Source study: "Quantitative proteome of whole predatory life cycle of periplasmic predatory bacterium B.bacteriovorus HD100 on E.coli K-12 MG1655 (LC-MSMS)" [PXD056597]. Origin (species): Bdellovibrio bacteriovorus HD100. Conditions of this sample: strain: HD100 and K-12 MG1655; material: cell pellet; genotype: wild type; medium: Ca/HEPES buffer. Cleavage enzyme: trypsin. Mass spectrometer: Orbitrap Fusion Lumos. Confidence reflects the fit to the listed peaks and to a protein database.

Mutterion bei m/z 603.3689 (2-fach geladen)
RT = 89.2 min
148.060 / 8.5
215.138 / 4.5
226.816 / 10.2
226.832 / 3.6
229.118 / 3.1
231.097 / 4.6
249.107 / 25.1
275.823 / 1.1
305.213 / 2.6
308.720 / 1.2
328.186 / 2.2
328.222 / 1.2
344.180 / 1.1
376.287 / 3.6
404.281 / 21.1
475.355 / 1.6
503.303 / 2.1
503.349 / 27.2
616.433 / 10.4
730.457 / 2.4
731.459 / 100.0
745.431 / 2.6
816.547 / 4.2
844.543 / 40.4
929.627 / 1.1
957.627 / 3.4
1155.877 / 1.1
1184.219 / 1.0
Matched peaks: [(148.060, "y(1) +E"), (249.107, "y(2) +T"), (404.281, "b(1) +[TMTpro]-V"), (503.349, "b(2) +V"), (616.433, "b(3) +I"), (731.459, "b(4) +D"), (844.543, "b(5) +L"), (957.627, "b(6) +I"), (231.097, "y(2)-H2O"), (344.180, "y(3)-H2O"), (376.287, "a(1)"), (475.355, "a(2)"), (816.547, "a(5)"), (929.627, "a(6)"), (215.138, "int(IT)"), (229.118, "int(ID)"), (328.186, "int(VID)"), (328.222, "int(LIT)"), (305.213, "whole tag")]
Sequence: [TMTpro]-VVIDLITE (confidence 99%)
Chemical formula: C49[13C]7H97N9[15N]2O17
Mass error: -0.6 ppm
Protein match: AMIN domain-containing protein (Bd3169, Q6MII8)
Position in protein: 191-198
Species: Bdellovibrio bacteriovorus
Neutral mass: 1204.723 Da
Order taken from the database: none